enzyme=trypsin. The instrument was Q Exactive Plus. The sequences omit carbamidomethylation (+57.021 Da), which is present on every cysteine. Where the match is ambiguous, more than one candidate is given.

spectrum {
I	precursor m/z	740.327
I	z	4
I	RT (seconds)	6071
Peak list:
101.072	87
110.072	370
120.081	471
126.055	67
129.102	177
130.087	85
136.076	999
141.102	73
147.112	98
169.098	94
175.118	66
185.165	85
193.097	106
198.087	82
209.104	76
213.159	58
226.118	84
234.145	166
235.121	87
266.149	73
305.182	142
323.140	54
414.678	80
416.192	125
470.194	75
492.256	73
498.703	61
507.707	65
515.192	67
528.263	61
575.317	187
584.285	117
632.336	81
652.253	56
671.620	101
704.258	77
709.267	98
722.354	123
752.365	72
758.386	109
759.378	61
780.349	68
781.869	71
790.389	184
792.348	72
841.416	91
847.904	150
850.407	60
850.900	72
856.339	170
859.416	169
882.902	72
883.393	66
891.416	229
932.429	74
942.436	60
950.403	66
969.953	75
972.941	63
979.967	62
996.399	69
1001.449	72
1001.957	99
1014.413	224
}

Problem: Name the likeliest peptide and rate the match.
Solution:
* M[+15.9949]GYHFGFTGYSDFRPNTNQM[+15.9949]GNVASK - secure

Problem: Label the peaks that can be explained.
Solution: 136.076 -> immonium Y, 120.081 -> immonium F, 110.072 -> immonium H, 891.416 -> y16^2+, 1014.413 -> b9, 575.317 -> y6, 790.389 -> y14^2+, 129.102 -> y1-H2O, 856.339 -> b7, 859.416 -> y16-CH4SO^2+, 234.145 -> y2, 847.904 -> y15^2+, 305.182 -> y3, 722.354 -> y7, 758.386 -> y14-CH4SO^2+, 1001.957 -> y18^2+ M+1, 709.267 -> b6, 147.112 -> y1, 101.072 -> immonium Q, 130.087 -> y1-NH3, 470.194 -> b8-H2O^2+, 882.902 -> y16-NH3^2+, 1001.449 -> y18^2+, 792.348 -> b7-CH4SO, 781.869 -> y14-NH3^2+, 996.399 -> b9-H2O, 507.707 -> b9^2+, 972.941 -> y17^2+, 498.703 -> b9-H2O^2+, 850.407 -> y8, 652.253 -> b5

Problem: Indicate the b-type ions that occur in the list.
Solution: b5, b6, b7 and b9.

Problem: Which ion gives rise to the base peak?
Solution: The signal at m/z 136.076 is annotated immonium Y: the immonium ion of tyrosine.

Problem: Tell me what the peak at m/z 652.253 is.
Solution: The peak at m/z 652.253 comes from b5, that is, the first 5 residues (MGYHF), charge 1+.